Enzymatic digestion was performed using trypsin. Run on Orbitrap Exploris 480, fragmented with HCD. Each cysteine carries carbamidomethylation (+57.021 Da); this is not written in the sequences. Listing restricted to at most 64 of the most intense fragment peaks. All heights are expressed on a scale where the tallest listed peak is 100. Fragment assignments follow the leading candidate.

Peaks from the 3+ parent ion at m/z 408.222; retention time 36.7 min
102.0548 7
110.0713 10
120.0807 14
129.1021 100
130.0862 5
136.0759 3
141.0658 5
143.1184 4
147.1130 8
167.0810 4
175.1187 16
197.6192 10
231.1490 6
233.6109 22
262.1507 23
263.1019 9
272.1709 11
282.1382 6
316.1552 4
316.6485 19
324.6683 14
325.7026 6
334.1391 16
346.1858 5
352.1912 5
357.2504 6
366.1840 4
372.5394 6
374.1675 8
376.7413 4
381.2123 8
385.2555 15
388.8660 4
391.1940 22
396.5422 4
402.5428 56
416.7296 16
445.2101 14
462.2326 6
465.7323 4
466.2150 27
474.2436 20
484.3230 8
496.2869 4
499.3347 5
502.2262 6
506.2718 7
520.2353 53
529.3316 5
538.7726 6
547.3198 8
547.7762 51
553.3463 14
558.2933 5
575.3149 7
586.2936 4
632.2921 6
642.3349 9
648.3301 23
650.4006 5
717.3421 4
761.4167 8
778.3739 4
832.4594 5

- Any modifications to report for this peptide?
  No, nothing to report.

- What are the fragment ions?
  175.12 y1; 262.15 y2; 520.24 y4; 648.33 y5; 324.67 y5++; 761.42 y6; 381.21 y6++; 474.24 y8++; 547.78 y9++; 391.19 b3; 462.23 b4; 575.31 b5; 832.46 b7; 416.73 b7++; 502.23 y4-H2O; 316.16 y5-NH3++; 465.73 y8-NH3++; 538.77 y9-H2O++; 374.17 b3-NH3; 445.21 b4-NH3; 558.29 b5-NH3; 547.32 a5; 402.54 prec-NH3+++; 263.10 internal FD; 334.14 internal FDA; 102.05 imm. E; 120.08 imm. F

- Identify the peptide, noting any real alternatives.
  KFDALKEESR
Chance of being right: 0.90

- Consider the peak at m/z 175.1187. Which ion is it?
  Ion y1 is the peak at m/z 175.1187: the last residue (R), charge 1+.

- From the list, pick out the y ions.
  y1, y2, y4, y5, y6, y8 and y9.

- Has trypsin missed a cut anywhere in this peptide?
  Yes, 2: after K1 and K6.

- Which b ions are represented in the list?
  b3, b4, b5 and b7.